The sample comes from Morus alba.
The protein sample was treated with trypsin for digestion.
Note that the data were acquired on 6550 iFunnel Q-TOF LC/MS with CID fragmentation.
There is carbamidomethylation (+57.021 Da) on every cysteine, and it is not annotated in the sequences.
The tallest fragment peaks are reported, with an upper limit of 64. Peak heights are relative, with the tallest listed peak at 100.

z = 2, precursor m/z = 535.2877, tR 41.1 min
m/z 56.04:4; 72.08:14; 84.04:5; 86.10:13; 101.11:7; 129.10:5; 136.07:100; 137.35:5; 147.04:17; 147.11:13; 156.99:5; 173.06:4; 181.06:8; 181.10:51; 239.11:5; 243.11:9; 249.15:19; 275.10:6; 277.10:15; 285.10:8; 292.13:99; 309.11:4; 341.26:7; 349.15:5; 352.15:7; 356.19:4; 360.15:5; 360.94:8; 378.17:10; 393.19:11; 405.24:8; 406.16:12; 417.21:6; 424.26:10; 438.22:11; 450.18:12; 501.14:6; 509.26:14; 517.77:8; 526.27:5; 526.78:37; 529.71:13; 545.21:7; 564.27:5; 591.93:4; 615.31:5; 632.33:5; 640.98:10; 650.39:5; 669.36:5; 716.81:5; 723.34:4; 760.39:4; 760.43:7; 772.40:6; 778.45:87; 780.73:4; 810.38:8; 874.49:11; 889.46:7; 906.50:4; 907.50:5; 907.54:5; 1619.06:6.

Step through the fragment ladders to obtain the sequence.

With a charge of 2+, the precursor at m/z 535.2877 amounts to 1068.561 Da as a neutral molecule.

y ladder as read from the C-terminus, with water plus a proton (19.018) as the base:
y1 147.11: +128.09 = K
y? 650.39: +503.28 = a gap, left open
y? 778.45: +128.06 = a gap consistent with Q, or A + G
y? 906.50: +128.05 = Q
From the last y ion to the intact peptide (MH+): 163.07 = Y

b ladder from the N-terminus, baseline proton = 1.007:
b2 292.13: +291.12 = a gap consistent with Q + Y
b3 349.15: +57.02 = G
b? 810.38: +461.23 = a gap, left open
Step from the last b ion to MH+ less water: 241.18 = a gap consistent with K + L/I

The complement of y 650.39 lies 71.04 from b 349.15: A
The complement of y 650.39 lies 390.19 from b 810.38: a gap, left open
The complement of y 147.11 lies 113.09 from b 810.38: L/I

Putting the steps together: YQGA[390.19 Da]LK. This is not a full sequence. Any L could be I.

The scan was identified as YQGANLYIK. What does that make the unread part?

390.19 = NLY (calculated 390.190)
Calculated mass 1068.560 Da; observed 1068.561 Da.

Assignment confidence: confident
Annotated peaks:
86.10,Imm-L/I
101.11,Imm-K
136.07,Imm-Y
147.11,y1
243.11,internal GAN
275.10,b2-NH3
292.13,b2
349.15,b3
356.19,internal GANL
526.78,p-NH3^2+
650.39,y5
778.45,y7
810.38,b7
889.46,y8-NH3
906.50,y8